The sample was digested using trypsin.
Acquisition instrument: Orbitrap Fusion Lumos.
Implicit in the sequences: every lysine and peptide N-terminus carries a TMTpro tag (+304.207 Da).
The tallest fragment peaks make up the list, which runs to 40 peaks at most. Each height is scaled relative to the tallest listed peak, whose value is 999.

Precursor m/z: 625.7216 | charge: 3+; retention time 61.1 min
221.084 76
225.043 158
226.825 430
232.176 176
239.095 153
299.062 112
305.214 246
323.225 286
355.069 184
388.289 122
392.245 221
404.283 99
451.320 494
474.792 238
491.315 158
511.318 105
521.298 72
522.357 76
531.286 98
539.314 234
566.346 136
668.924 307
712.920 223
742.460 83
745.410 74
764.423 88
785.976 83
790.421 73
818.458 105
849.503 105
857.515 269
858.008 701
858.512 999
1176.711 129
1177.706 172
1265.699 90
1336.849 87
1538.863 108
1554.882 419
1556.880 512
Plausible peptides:
  SFPQLKDK (0.99)
Formula: C68[13C]21H146N14[15N]6O22
Monoisotopic mass: 1874.1447 Da
Precursor error: -0.9 ppm
Matched intensity: 29%
Bond coverage: 5 of 7
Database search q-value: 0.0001
Observed mass: 1874.143 Da
Residues the ladder does not order: P3-Q4, L5-K6
Peaks accounted for: 305.214 -> intact tag; 392.245 -> b1; 451.320 -> y1; 491.315 -> y3-NH3^2; 511.318 -> a2; 521.298 -> b2-H2O; 539.314 -> b2; 566.346 -> y2; 668.924 -> y6^2; 712.920 -> b7^2; 742.460 -> y7^2; 764.423 -> b4; 1336.849 -> y6